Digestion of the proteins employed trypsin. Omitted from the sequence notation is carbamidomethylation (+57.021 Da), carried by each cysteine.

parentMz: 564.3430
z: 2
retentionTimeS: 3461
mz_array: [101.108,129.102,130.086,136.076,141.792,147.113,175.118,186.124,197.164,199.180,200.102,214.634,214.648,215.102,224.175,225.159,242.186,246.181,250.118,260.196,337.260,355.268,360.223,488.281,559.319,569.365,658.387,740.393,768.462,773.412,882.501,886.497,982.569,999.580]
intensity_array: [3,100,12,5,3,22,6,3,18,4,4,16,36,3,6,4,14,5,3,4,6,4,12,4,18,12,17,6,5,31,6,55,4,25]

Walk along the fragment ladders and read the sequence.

Precursor m/z = 564.3430, charge = 2+, neutral mass = 1126.671 Da.

y-ion ladder, read starting at the C-terminus, from H2O plus a proton (19.018):
y1 147.113: +128.095 = K
y2 246.181: +99.068 = V
y3 360.223: +114.042 = N
y4 488.281: +128.058 = Q
y5 559.319: +71.038 = A
y6 658.387: +99.068 = V
y7 773.412: +115.025 = D
y8 886.497: +113.085 = L/I
y9 999.580: +113.083 = L/I
What remains between the final y ion and the whole peptide (MH+)? 128.10 = K

b ions in order from the N-terminus, measured from a proton (1.007):
b2 242.186: +241.179 = a gap that could be K + L/I
b3 355.268: +113.082 = L/I
b5 569.365: +214.097 = a gap that could be D + V
b7 768.462: +199.097 = a gap that could be A + Q
b8 882.501: +114.039 = N
Last b ion to whole peptide (MH+, less water): 227.17 = a gap that could be K + V

Match = KLIDVAQNVK, mass (calc.) = 1126.671 Da. The masses do not tell L from I, so that choice is not read from the ladders.

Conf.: very high
Annotated peaks: {"129.102": "y1-H2O", "886.497": "y8", "773.412": "y7", "999.580": "y9", "147.113": "y1", "559.319": "y5", "658.387": "y6", "242.186": "b2", "360.223": "y3", "130.086": "y1-NH3", "569.365": "b5", "882.501": "b8", "224.175": "b2-H2O", "337.260": "b3-H2O", "246.181": "y2", "768.462": "b7", "488.281": "y4", "355.268": "b3", "200.102": "int AQ", "225.159": "b2-NH3", "101.108": "a1", "215.102": "int DV"}